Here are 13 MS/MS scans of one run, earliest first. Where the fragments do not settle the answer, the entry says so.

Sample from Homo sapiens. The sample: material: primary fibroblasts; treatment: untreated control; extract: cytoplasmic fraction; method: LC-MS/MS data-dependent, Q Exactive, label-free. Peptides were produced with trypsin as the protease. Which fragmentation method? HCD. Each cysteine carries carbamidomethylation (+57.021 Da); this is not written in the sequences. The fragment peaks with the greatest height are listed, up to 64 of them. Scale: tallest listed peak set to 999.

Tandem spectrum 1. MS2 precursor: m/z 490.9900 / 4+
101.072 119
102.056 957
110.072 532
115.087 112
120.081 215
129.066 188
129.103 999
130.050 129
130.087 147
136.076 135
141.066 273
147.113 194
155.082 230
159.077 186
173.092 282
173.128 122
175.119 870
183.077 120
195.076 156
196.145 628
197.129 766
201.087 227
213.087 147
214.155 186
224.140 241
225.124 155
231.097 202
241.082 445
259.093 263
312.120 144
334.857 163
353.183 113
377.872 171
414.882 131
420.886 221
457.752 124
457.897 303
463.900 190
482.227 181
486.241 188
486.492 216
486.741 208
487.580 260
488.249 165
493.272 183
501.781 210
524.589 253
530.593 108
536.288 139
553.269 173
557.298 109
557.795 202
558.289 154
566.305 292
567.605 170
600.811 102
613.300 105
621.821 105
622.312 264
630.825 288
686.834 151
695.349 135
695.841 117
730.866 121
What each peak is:
- 175.12: y1
- 501.78: y9++
- 334.86: y9+++
- 566.31: y10++
- 377.87: y10+++
- 630.83: y11++
- 420.89: y11+++
- 695.35: y12++
- 463.90: y12+++
- 730.87: y13++
- 487.58: y13+++
- 530.59: y14+++
- 457.75: y8-NH3++
- 493.27: y9-NH3++
- 557.30: y10-H2O++
- 557.80: y10-NH3++
- 621.82: y11-H2O++
- 622.31: y11-NH3++
- 686.83: y12-NH3++
- 224.14: b2-H2O
- 225.12: b2-NH3
- 353.18: b3-H2O
- 482.23: b4-H2O
- 101.07: a1
- 214.16: a2
- 486.24: precursor-H2O++++
- 486.49: precursor-NH3++++
- 102.06: imm E
- 486.74: precursor-NH3++++ M+1
Candidate: QLEEAEEEATRANASRR isolated at M+1 - high, 90%
Mods: none
Organism: Homo sapiens

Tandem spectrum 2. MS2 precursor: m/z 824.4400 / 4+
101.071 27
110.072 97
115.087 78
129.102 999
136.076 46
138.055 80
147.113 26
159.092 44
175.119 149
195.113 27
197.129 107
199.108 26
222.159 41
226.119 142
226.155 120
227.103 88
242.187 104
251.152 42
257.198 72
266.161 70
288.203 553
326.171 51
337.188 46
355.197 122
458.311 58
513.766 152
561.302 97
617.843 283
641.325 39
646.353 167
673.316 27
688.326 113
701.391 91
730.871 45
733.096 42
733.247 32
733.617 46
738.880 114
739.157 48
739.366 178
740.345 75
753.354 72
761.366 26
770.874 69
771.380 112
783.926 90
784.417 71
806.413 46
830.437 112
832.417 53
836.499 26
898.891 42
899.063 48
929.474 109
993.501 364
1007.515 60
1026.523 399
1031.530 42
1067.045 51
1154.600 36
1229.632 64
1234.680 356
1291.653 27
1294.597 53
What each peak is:
- 175.12: y1
- 288.20: y2
- 646.35: y6
- 832.42: y8
- 929.47: y9
- 1026.52: y10
- 513.77: y10++
- 1031.53: y19++
- 1067.05: y20++
- 1229.63: y23++
- 257.20: b2
- 129.10: b2++
- 836.50: b7
- 195.11: internal PP
- 199.11: internal EP-CO
- 226.12: internal PQ
- 226.16: internal KP
- 227.10: internal EP
- 242.19: internal KL
- 251.15: internal LH
- 266.16: internal HK
- 326.17: internal PEV
- 337.19: internal PKE-H2O
- 355.20: internal PKE
- 101.07: imm Q
- 110.07: imm H
Candidate: KKPKEPQPEVAAAEEEKLHKPPADSGVDLR isolated at M+1 - moderate, 75%; KKPKEPQ[Deamidated]PEVAAAEEEKLHKPPADSGVDLR - very low, 15%
The extra dalton could be deamidation or an isotope peak.
Organism: Homo sapiens

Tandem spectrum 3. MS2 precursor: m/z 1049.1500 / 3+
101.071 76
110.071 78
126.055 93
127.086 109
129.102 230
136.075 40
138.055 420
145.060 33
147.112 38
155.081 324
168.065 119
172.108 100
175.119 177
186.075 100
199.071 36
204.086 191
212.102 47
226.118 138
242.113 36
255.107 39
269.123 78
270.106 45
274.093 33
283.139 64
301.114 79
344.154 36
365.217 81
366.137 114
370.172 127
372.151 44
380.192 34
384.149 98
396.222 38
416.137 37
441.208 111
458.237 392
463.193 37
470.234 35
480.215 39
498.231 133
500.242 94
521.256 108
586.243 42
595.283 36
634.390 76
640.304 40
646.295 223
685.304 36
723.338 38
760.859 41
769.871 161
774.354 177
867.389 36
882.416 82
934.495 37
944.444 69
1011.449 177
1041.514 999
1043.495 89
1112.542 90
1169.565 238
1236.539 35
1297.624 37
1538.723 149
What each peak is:
- 175.12: y1
- 458.24: y4
- 646.30: y6
- 774.35: y7
- 944.44: y9
- 1041.51: y10
- 521.26: y10++
- 1112.54: y11
- 1169.57: y12
- 1297.62: y13
- 1538.72: y16
- 769.87: y16++
- 882.42: y19++
- 301.11: b4
- 372.15: b5
- 1011.45: b12
- 344.15: y3-NH3
- 441.21: y4-NH3
- 640.30: y13-H2O++
- 760.86: y16-H2O++
- 1236.54: b15-H2O
- 101.07: a2
- 127.09: internal PG-CO
- 145.06: internal GS
- 155.08: internal PG
- 226.12: internal GAP
- 242.11: internal PGS
- 269.12: internal PGN
- 283.14: internal GAPG
- 370.17: internal PGSQ
- 380.19: internal PGAPG
- 384.15: internal PGND
- 396.22: internal PGLQ
- 498.23: internal PGSQGA
Candidate: GAN[Deamidated]GAPGNDGAKGDAGAPGAPGSQGAPGLQGMPGER - high, 90%
Mods: deamidation on N3
Precursor mass error: +0.1 ppm
Organism: Homo sapiens

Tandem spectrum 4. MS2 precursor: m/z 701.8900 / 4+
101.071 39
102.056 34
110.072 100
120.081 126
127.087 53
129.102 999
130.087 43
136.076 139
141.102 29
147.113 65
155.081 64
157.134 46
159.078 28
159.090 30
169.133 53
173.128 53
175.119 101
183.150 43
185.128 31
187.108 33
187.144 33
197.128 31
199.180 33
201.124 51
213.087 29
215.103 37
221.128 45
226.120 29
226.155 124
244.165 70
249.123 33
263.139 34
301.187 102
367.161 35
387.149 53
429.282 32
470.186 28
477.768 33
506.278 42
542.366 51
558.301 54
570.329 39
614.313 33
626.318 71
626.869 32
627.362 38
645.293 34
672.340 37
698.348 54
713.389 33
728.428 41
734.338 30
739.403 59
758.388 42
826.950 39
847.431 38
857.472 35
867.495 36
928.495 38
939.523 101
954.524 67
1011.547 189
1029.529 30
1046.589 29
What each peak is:
- 147.11: y1
- 244.17: y2
- 301.19: y3
- 429.28: y4
- 542.37: y5
- 728.43: y7
- 857.47: y8
- 954.52: y9
- 477.77: y9++
- 1011.55: y10
- 506.28: y10++
- 570.33: y11++
- 626.87: y12++
- 826.95: y16++
- 939.52: y18++
- 1046.59: y20++
- 614.31: b6
- 713.39: b7
- 129.10: y1-H2O
- 130.09: y1-NH3
- 226.16: y2-H2O
- 387.15: internal GDVD
- 626.32: internal PKVEGD
- 102.06: imm E
Candidate: VKGDVDVTLPKVEGDLKGPEADIKGPK - very high, 99%
Mods: none
Precursor mass error: -0.8 ppm
Organism: Homo sapiens

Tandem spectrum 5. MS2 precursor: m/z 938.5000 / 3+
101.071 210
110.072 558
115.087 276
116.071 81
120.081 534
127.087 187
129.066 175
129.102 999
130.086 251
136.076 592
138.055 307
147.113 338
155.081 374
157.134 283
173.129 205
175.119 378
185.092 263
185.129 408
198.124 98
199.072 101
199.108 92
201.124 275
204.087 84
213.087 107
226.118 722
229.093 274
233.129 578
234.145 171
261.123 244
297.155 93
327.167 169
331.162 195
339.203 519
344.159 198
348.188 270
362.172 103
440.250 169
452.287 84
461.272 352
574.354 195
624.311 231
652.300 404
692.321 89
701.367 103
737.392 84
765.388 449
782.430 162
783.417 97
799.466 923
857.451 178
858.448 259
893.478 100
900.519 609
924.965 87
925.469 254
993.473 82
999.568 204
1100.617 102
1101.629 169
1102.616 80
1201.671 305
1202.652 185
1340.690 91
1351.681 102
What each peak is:
- 147.11: y1
- 234.15: y2
- 348.19: y3
- 461.27: y4
- 574.35: y5
- 799.47: y7
- 900.52: y8
- 999.57: y9
- 1100.62: y10
- 1201.67: y11
- 185.13: b2
- 652.30: b6
- 765.39: b7
- 893.48: b8
- 1351.68: b13
- 129.10: y1-H2O
- 130.09: y1-NH3
- 331.16: y3-NH3
- 782.43: y7-NH3
- 157.13: a2
- 624.31: a6
- 737.39: a7
- 173.13: internal LS-CO
- 198.12: internal PQ-CO
- 199.11: internal TP
- 201.12: internal LS
- 226.12: internal PQ
- 233.13: internal PY-CO
- 261.12: internal PY
- 327.17: internal TPQ
- 339.20: internal PQI
- 344.16: internal PYT-H2O
- 362.17: internal PYT
- 440.25: internal TPQI
- 452.29: internal PQII
- 101.07: imm Q
- 110.07: imm H
- 136.08: imm Y
- 1101.63: y10 M+1
Candidate: IAESNHIKLSGSNPYTTVTPQIINSK isolated at M+1 - high, 90%
Mods: none
Organism: Homo sapiens

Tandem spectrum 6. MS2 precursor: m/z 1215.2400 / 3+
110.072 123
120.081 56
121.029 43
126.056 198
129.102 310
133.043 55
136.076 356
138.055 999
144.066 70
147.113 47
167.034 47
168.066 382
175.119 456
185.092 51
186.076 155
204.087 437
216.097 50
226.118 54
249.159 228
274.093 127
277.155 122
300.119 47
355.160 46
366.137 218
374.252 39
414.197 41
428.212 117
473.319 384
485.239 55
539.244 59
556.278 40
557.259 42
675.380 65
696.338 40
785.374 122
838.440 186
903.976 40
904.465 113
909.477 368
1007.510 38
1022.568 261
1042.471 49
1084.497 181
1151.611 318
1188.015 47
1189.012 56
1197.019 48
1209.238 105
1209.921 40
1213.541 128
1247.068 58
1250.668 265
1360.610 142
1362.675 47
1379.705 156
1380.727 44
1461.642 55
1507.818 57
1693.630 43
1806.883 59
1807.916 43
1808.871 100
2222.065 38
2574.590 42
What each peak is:
- 175.12: y1
- 374.25: y3
- 473.32: y4
- 675.38: y6
- 838.44: y7
- 909.48: y8
- 1022.57: y9
- 1151.61: y10
- 1250.67: y11
- 1379.71: y12
- 1507.82: y13
- 903.98: y16++
- 277.16: b2
- 485.24: b8++
- 1084.50: b9
- 1213.54: b10
- 1360.61: b11
- 1461.64: b12
- 1197.02: b20++
- 1362.68: y12-NH3
- 1188.02: b20-H2O++
- 249.16: a2
- 1209.24: precursor-NH3+++
- 185.09: internal PS
- 216.10: internal TN
- 300.12: internal PSD
- 428.21: internal PSDK
- 557.26: internal PSDKE
- 120.08: imm F
- 133.04: imm C(cam)
- 136.08: imm Y
Candidate: YLTNAYSRDEFTNTCPSDKEVEIAYSDVAKR isolated at M+1 - high, 90%
Mods: only the fixed ones
Organism: Homo sapiens

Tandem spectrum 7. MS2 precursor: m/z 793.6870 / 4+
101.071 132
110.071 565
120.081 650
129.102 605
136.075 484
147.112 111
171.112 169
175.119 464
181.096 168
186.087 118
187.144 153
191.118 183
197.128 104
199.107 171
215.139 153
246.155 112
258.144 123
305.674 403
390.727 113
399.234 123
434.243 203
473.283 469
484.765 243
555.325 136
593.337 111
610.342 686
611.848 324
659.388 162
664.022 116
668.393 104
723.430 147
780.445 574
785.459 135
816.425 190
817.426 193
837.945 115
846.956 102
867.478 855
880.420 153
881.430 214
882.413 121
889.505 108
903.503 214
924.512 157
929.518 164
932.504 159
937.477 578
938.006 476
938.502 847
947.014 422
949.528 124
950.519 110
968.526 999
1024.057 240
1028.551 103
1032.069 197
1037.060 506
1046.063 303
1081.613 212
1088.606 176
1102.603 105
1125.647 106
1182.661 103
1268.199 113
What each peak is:
- 175.12: y1
- 246.16: y2
- 473.28: y4
- 610.34: y5
- 305.67: y5++
- 723.43: y6
- 780.45: y7
- 390.73: y7++
- 867.48: y8
- 434.24: y8++
- 968.53: y9
- 484.77: y9++
- 1081.61: y10
- 1182.66: y11
- 399.23: b3
- 659.39: b5
- 937.48: b7
- 846.96: b13++
- 903.50: b14++
- 947.01: b15++
- 1046.06: b17++
- 1102.60: b18++
- 938.50: b24+++
- 950.52: y9-H2O
- 191.12: b3-H2O++
- 837.95: b13-H2O++
- 938.01: b15-H2O++
- 1037.06: b17-H2O++
- 171.11: internal GL
- 181.10: internal PT-H2O
- 187.14: internal TL-CO
- 197.13: internal TL-H2O
- 199.11: internal PT
- 215.14: internal TL
- 258.14: internal SGL
- 101.07: imm Q
- 110.07: imm H
- 120.08: imm F
- 136.08: imm Y
Candidate: RLEFLYDKLREQTLSPTITSGLHNIAR - very high, 99%
Mods: none
Precursor mass error: -0.4 ppm
Organism: Homo sapiens

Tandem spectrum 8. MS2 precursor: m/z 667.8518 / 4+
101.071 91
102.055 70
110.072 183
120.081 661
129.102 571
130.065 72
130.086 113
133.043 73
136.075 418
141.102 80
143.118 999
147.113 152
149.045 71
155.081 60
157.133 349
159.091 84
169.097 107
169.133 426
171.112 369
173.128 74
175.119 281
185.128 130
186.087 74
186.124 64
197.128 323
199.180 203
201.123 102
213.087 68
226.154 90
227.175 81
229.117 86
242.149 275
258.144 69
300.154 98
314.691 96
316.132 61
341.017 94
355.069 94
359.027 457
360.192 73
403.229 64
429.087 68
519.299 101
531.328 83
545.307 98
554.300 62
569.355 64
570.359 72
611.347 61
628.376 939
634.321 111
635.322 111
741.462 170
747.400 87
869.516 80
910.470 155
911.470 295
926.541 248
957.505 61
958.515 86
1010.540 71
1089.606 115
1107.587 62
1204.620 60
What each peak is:
- 175.12: y1
- 403.23: y3
- 531.33: y4
- 628.38: y5
- 314.69: y5++
- 741.46: y6
- 869.52: y7
- 926.54: y8
- 1089.61: y9
- 545.31: y9++
- 1204.62: y10
- 171.11: b2
- 242.15: b3
- 611.35: y5-NH3
- 143.12: a2
- 141.10: internal PA-CO
- 157.13: internal IA-CO
- 169.10: internal PA
- 185.13: internal IA
- 186.09: internal GQ
- 186.12: internal GK
- 201.12: internal LD-CO
- 213.09: internal DP
- 226.15: internal PK
- 229.12: internal LD
- 300.15: internal ALD
- 316.13: internal PAM[Oxidation]
- 101.07: imm Q
- 102.06: imm E
- 120.08: imm F
- 136.08: imm Y
Candidate: GIALDPAM[Oxidation]GKVFFTDYGQIPKVER - high, 90%
Mods: oxidation on M8
Precursor mass error: +1.9 ppm
Organism: Homo sapiens

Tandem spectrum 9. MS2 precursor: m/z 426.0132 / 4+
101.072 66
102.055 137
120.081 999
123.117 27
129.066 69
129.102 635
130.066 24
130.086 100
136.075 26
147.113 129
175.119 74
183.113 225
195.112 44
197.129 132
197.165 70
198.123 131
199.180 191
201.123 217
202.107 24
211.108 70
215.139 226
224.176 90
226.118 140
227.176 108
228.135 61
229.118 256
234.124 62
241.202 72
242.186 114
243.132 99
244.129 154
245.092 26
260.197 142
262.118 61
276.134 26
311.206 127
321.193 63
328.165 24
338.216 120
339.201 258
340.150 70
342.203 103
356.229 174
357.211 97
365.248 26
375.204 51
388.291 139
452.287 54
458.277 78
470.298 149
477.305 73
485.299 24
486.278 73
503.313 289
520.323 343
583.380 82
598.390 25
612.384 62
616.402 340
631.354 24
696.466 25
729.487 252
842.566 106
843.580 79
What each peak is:
- 147.11: y1
- 260.20: y2
- 388.29: y3
- 503.31: y4
- 616.40: y5
- 729.49: y6
- 365.25: y6++
- 842.57: y7
- 242.19: b2
- 356.23: b3
- 631.35: b5
- 129.10: y1-H2O
- 130.09: y1-NH3
- 598.39: y5-H2O
- 477.31: y8-H2O++
- 224.18: b2-H2O
- 338.22: b3-H2O
- 339.20: b3-NH3
- 199.18: internal LL-CO
- 201.12: internal VE-CO
- 211.11: internal VE-H2O
- 215.14: internal EL-CO
- 227.18: internal LL
- 228.14: internal LN
- 229.12: internal VE
- 234.12: internal NF-CO
- 243.13: internal EL
- 244.13: internal DK
- 262.12: internal NF
- 276.13: internal FQ
- 342.20: internal VEL
- 357.21: internal LDK
- 375.20: internal LNF
- 470.30: internal LLDK
- 101.07: imm Q
- 102.06: imm E
- 120.08: imm F
Candidate: KLNFQVELLLDKLK - very high, 99%
Mods: none
Precursor mass error: +0.0 ppm
Organism: Homo sapiens

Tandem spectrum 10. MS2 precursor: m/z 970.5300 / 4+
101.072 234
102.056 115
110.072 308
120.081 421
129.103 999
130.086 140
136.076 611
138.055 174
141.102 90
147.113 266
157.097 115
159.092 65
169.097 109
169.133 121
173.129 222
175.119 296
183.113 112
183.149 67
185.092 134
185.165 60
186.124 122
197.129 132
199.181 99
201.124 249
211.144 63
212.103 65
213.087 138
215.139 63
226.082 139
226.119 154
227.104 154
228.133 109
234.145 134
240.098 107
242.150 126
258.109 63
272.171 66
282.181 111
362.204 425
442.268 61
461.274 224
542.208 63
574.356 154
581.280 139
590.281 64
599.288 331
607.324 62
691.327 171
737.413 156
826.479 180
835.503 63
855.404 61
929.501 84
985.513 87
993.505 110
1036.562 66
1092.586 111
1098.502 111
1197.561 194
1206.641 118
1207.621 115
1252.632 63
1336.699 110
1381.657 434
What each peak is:
- 147.11: y1
- 234.15: y2
- 362.20: y4
- 461.27: y5
- 574.36: y6
- 737.41: y7
- 1092.59: y10
- 1206.64: y11
- 129.10: b2++
- 826.48: b15++
- 1336.70: b23++
- 929.50: b24+++
- 130.09: y1-NH3
- 228.13: internal VGA
- 101.07: imm Q
- 102.06: imm E
- 120.08: imm F
- 136.08: imm Y
Candidate: KKDGGAQLLFRPLLNKYEQETLENQNLYLVGASK isolated at M+1 - high, 85%
Mods: none
Organism: Homo sapiens

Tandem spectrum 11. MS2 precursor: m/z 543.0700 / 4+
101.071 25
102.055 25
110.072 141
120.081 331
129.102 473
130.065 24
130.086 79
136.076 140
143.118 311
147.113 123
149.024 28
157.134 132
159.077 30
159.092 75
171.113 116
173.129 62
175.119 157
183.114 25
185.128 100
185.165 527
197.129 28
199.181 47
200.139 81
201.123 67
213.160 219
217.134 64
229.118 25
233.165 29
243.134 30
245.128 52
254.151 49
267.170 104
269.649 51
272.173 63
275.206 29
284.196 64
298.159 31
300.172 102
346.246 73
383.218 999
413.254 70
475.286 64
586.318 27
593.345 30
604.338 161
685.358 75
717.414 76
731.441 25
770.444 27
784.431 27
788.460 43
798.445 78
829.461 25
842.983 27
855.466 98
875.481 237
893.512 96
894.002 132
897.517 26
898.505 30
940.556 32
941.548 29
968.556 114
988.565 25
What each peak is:
- 147.11: y1
- 275.21: y2
- 346.25: y3
- 475.29: y4
- 717.41: y6
- 788.46: y7
- 875.48: y8
- 988.57: y9
- 842.98: y15++
- 893.51: y16++
- 213.16: b2
- 284.20: b3
- 129.10: y1-H2O
- 130.09: y1-NH3
- 586.32: y5-H2O
- 770.44: y7-H2O
- 185.17: a2
- 102.06: imm E
Candidate: VLAVTAIRENLISALEEAKK isolated at M+1 - moderate, 65%; VLAVTAIREN[Deamidated]LISALEEAKK - very low, 25%
The extra dalton could be deamidation or an isotope peak.
Organism: Homo sapiens

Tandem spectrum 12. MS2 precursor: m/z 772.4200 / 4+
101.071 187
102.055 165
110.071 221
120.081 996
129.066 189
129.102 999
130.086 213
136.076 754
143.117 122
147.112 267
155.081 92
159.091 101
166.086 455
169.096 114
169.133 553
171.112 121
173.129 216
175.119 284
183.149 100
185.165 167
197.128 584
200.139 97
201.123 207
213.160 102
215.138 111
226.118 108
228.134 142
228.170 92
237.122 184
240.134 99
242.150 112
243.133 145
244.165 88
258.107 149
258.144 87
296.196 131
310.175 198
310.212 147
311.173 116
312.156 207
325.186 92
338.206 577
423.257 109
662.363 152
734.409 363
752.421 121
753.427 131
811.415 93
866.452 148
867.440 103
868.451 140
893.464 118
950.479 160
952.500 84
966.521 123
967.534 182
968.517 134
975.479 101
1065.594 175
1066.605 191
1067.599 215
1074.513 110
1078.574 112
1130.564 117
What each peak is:
- 147.11: y1
- 310.18: y2
- 423.26: y3
- 734.41: y6
- 950.48: y8
- 1078.57: y9
- 243.13: b2
- 129.10: y1-H2O
- 130.09: y1-NH3
- 866.45: y15-NH3++
- 338.21: b3-H2O
- 102.06: a1
- 215.14: a2
- 296.20: internal PVV
- 312.16: internal DPV
- 136.08: imm Y
Candidate: Q[Deamidated]ILAPVVKEIMDDKSLNIKTDPVDIYK - moderate, 65%; QILAPVVKEIMDDKSLN[Deamidated]IKTDPVDIYK - very low, 25%
These differ only in where the modification sits.
Organism: Homo sapiens

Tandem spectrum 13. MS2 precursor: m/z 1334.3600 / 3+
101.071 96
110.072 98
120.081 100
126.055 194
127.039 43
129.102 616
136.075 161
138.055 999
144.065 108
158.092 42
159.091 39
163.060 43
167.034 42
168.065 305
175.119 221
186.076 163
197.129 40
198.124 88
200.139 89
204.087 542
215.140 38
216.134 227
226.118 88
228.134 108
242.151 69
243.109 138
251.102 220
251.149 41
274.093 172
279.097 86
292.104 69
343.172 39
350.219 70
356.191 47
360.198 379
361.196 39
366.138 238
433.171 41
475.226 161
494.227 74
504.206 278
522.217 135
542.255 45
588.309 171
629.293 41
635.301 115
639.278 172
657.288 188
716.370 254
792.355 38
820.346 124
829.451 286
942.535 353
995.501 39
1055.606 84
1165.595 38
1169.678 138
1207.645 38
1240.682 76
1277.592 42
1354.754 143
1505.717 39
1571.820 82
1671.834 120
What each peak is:
- 175.12: y1
- 360.20: y3
- 475.23: y4
- 588.31: y5
- 716.37: y6
- 829.45: y7
- 942.54: y8
- 1055.61: y9
- 1169.68: y10
- 1240.68: y11
- 1354.75: y12
- 1671.83: y15
- 279.10: b2
- 494.23: b4
- 657.29: b5
- 820.35: b6
- 1277.59: b10
- 1505.72: b12
- 995.50: b16++
- 1165.60: b19++
- 158.09: y1-NH3
- 343.17: y3-NH3
- 639.28: b5-H2O
- 251.10: a2
- 629.29: a5
- 792.36: a6
- 101.07: imm Q
- 136.08: imm Y
Candidate: DYSKYYKTIDDLKN[Deamidated]QILNLTTDNANILLQIDNAR - low, 50%; DYSKYYKTIDDLKNQ[Deamidated]ILNLTTDNANILLQIDNAR - very low, 25%; DYSKYYKTIDDLKNQILNLTTDNANILLQIDNAR isolated at M+1 - very low, 10%; DYSKYYKTIDDLKNQILN[Deamidated]LTTDNANILLQIDNAR - very low, 10%
Organism: Homo sapiens